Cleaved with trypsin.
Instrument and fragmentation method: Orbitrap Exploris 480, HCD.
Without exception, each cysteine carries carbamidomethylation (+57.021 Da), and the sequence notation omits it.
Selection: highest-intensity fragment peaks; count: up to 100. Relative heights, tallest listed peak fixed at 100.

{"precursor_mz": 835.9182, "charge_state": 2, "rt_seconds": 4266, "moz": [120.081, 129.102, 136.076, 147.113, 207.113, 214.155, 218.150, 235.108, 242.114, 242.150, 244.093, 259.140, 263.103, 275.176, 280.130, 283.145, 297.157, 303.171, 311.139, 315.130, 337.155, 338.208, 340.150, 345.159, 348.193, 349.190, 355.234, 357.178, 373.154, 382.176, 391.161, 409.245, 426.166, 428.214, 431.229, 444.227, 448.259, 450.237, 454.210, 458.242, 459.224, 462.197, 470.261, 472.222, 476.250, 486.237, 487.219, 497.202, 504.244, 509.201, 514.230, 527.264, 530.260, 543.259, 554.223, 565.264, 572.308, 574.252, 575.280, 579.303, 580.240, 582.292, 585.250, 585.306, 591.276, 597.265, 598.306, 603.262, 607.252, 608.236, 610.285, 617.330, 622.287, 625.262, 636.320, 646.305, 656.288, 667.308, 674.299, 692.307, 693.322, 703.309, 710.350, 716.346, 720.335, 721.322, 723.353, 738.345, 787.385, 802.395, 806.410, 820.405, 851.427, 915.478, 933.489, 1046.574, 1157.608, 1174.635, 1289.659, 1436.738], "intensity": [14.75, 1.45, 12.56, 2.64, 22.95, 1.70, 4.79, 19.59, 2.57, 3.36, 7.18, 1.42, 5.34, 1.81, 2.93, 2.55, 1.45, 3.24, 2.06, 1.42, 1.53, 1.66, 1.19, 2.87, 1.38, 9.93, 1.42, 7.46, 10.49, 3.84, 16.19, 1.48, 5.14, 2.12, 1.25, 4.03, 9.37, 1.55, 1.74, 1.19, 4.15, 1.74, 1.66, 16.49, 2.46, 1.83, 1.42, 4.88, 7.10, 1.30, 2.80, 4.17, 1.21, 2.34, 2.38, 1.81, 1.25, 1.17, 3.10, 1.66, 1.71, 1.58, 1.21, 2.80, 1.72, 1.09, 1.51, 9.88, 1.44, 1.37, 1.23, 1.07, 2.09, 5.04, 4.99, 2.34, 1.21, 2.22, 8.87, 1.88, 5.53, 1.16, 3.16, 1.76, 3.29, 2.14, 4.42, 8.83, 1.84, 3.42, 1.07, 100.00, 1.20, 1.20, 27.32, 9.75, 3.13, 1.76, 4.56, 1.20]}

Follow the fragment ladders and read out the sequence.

With m/z 835.9182 and charge 2+, the precursor has a neutral mass of 1669.822 Da.

y ladder, starting at 19.018 for water plus a proton, read from the C-terminus:
y1 147.113: +128.095 = K
y2 218.150: +71.037 = A
y3 349.190: +131.040 = M
y4 448.259: +99.069 = V
y5 579.303: +131.044 = M
y6 636.320: +57.017 = G
y7 723.353: +87.033 = S
y8 820.405: +97.052 = P
y9 933.489: +113.084 = L/I
y10 1046.574: +113.085 = L/I
y11 1174.635: +128.061 = Q
y12 1289.659: +115.024 = D
y13 1436.738: +147.079 = F
Difference between MH+ and the last y ion: 234.09 = a gap that could be A + Y, or F + S

Beginning at a proton (1.007), read the b ions from the N-terminus:
b2 235.108: +234.101 = a gap that could be A + Y, or F + S, or H + P
b3 382.176: +147.068 = F
b4 497.202: +115.026 = D
b5 625.262: +128.060 = Q
b6 738.345: +113.083 = L/I
b7 851.427: +113.082 = L/I

So far the sequence reads [234.101 Da]FDQLLPSGMVMAK, with masses in place of the unread parts. L is written for L/I.

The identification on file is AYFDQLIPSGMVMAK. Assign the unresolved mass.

AY accounts for the 234.101 gap (calc. 234.100).
Calculated mass 1669.821 Da; observed 1669.822 Da.

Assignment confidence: firm, 99%
Ion assignments: 147.113 (y1 +K), 218.150 (y2 +A), 349.190 (y3 +M), 448.259 (y4 +V), 579.303 (y5 +M), 636.320 (y6 +G), 723.353 (y7 +S), 820.405 (y8 +P), 933.489 (y9 +I), 1046.574 (y10 +L), 1174.635 (y11 +Q), 1289.659 (y12 +D), 1436.738 (y13 +F), 235.108 (b2 +AY), 382.176 (b3 +F), 497.202 (b4 +D), 625.262 (b5 +Q), 738.345 (b6 +L), 851.427 (b7 +I), 129.102 (y1-H2O), 431.229 (y4-NH3), 802.395 (y8-H2O), 915.478 (y9-H2O), 458.242 (y9-H2O++), 1157.608 (y11-NH3), 710.350 (y13-NH3++), 607.252 (b5-H2O), 608.236 (b5-NH3), 720.335 (b6-H2O), 721.322 (b6-NH3), 207.113 (a2), 597.265 (a5), 214.155 (QL-CO internal), 242.114 (PSG internal), 242.150 (QL internal), 244.093 (DQ internal), 263.103 (FD internal), 283.145 (YF-CO internal), 311.139 (YF internal), 355.234 (QLI internal), 357.178 (DQL internal), 373.154 (PSGM internal), 391.161 (FDQ internal), 426.166 (YFD internal), 470.261 (DQLI internal), 472.222 (PSGMV internal), 504.244 (FDQL internal), 554.223 (YFDQ internal), 603.262 (PSGMVM internal), 120.081 (Imm-F), 136.076 (Imm-Y)